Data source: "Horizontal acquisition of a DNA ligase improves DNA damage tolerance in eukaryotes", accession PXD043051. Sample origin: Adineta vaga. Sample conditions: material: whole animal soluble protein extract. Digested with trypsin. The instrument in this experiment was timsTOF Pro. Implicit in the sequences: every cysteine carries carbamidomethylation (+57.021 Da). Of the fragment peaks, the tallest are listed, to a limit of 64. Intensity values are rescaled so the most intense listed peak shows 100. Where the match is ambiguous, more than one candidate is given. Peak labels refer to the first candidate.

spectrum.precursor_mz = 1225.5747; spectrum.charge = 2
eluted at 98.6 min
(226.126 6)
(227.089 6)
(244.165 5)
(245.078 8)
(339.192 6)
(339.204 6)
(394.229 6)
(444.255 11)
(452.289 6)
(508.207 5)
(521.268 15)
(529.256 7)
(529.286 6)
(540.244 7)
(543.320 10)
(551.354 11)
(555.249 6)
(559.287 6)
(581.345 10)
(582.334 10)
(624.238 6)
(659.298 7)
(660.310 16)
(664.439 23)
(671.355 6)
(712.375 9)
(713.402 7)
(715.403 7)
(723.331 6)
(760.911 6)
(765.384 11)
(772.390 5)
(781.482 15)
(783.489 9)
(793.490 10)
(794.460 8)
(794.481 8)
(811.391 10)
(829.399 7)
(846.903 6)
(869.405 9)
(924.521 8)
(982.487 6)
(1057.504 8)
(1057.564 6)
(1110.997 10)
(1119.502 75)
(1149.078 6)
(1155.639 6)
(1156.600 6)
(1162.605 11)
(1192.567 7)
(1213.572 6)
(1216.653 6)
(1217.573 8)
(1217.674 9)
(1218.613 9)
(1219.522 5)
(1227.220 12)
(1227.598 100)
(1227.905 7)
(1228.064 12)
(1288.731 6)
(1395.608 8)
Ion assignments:
* 521.268 = y4
* 723.331 = y6 +SD
* 1119.502 = y19 2+
* 551.354 = b5
* 664.439 = b6 +L
* 793.490 = b7 +E
* 924.521 = b8 +M
* 1110.997 = y19-NH3 2+
* 339.204 = PQL internal
* 452.289 = PQLL internal
First choice: LVPQLLEMMVDLDDDSDWSTK - 90%
Molecular formula: C106H168N24O38S2
Theoretical neutral mass: 2449.1393 Da
Explained intensity: 25%
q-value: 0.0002
Measured neutral mass: 2449.135 Da
Order not shown by the fragments: L1-V2, P3-L5, M9-D15, S16-D17, W18-K21